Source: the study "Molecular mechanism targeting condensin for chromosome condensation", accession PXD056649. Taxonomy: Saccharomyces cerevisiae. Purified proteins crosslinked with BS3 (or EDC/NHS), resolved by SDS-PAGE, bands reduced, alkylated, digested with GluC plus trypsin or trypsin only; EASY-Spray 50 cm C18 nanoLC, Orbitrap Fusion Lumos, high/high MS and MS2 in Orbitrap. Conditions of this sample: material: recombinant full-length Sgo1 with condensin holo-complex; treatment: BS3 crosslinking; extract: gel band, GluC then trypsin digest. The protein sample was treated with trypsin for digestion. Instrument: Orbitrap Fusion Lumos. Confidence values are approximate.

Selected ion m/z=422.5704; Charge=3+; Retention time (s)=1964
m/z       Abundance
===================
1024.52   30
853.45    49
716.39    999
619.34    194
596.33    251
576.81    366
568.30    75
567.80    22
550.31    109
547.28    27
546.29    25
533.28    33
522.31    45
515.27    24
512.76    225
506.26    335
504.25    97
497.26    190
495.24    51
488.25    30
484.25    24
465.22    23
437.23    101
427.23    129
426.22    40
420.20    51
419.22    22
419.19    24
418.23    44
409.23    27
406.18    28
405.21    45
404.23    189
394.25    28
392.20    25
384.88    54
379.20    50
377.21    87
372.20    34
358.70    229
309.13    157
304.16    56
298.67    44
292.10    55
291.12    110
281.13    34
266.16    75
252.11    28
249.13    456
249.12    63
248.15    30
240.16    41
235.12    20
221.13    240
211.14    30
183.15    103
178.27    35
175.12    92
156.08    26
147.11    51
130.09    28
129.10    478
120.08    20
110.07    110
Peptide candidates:
* LKGNHPIETTR: 99%
Precursor mass error: +0.5 ppm | Backbone bonds with an ion: 9 of 10 | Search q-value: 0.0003 | Species: Saccharomyces cerevisiae | Observed mass: 1264.689 Da | Order not shown by the fragments: none
Peak labels:
- H immonium, 110.07
- y1, 175.12
- internal-PI-CO, 183.15
- internal-PI, 211.14
- internal-HP, 235.12
- internal-NH, 252.11
- internal-GNH, 309.13
- y6++, 358.70
- y3, 377.21
- y10+++, 384.88
- internal-GNHP, 406.18
- y7-H2O++, 418.23
- y7++, 427.23
- internal-KGNH, 437.23
- y8++, 484.25
- y4-H2O, 488.25
- y9-NH3++, 504.25
- y4, 506.26
- y9++, 512.76
- a5, 522.31
- b5-NH3, 533.28
- b5, 550.31
- y10-H2O++, 567.80
- y10-NH3++, 568.30
- y10++, 576.81
- y5, 619.34
- y6, 716.39
- y7, 853.45
- y9, 1024.52